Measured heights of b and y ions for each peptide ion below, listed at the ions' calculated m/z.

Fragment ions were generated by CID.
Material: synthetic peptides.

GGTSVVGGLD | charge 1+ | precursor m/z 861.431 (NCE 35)
402.198:51(b5) 460.240:305(y5) 501.267:169(b6) 558.288:68(b7) 559.309:51(y6) 615.310:135(b8) 646.341:85(y7) 728.394:999(b9) 747.388:51(y8) 804.410:85(y9)

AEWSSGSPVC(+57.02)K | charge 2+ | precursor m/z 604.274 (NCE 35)
201.087:60(b2) 307.143:70(y2) 387.166:110(b3) 406.212:10(y3) 474.198:130(b4) 503.265:480(y4) 504.234:999(y9²⁺) 561.230:100(b5) 568.756:40(y10²⁺) 590.297:130(y5)
618.252:60(b6) 647.318:390(y6) 705.284:180(b7) 734.350:340(y7) 821.382:400(y8) 901.405:80(b9) 1007.461:210(y9) 1061.436:120(b10)

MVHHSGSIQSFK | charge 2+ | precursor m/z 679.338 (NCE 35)
294.181:20(y2) 368.175:260(b3) 381.213:70(y3) 489.235:30(b9²⁺) 495.754:200(y9²⁺) 505.234:100(b4) 509.272:40(y4) 532.751:40(b10²⁺) 564.283:999(y10²⁺) 592.266:110(b5)
606.285:50(b11²⁺) 613.817:60(y11²⁺) 622.356:30(y5) 649.287:20(b6) 709.388:30(y6) 736.320:20(b7) 766.409:250(y7) 849.404:40(b8) 853.441:709(y8) 977.462:100(b9)
990.500:629(y9) 1064.494:30(b10) 1127.559:50(y10) 1211.563:40(b11)

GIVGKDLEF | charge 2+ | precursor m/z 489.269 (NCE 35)
166.086:380(y1) 171.113:90(b2) 270.181:90(b3) 295.129:40(y2) 327.203:20(b4) 342.208:30(b7²⁺) 404.216:310(y7²⁺) 406.729:180(b8²⁺) 408.213:30(y3) 455.298:40(b5)
460.758:50(y8²⁺) 523.240:20(y4) 570.325:40(b6) 651.335:90(y5) 683.409:170(b7) 708.356:470(y6) 807.425:270(y7) 812.451:999(b8)